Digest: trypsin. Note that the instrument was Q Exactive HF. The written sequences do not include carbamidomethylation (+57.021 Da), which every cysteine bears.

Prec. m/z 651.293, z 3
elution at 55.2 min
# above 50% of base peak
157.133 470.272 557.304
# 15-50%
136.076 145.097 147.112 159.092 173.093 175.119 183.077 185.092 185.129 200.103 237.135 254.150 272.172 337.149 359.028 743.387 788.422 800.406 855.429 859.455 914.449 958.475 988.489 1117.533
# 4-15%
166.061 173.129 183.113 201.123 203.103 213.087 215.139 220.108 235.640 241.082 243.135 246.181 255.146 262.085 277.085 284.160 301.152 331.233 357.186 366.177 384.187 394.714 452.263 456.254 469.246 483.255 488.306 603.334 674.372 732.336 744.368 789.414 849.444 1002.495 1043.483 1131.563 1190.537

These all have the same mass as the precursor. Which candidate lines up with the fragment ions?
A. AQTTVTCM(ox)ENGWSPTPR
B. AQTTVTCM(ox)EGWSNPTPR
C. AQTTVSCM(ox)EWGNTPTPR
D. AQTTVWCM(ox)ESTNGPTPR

AQTTVTCM(ox)ENGWSPTPR, listed as A. Match counts for b and y ions: 12 for A, 9 for B, 6 for C and 7 for D.

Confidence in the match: 99%
Ion assignments: 175.12 is y1 | 272.17 is y2 | 470.27 is y4 | 235.64 is y4^2 | 557.30 is y5 | 743.39 is y6 | 800.41 is y7 | 914.45 is y8 | 1043.48 is y9 | 1190.54 is y10 | 200.10 is b2 | 301.15 is b3 | 255.15 is y2-NH3 | 452.26 is y4-H2O | 183.08 is b2-NH3 | 384.19 is b4-H2O | 483.26 is b5-H2O | 173.13 is TV-CO internal | 183.11 is TV-H2O internal | 185.09 is SP internal | 201.12 is TV internal | 203.10 is TT internal | 262.09 is TC internal | 277.09 is M(ox)E internal | 159.09 is immonium W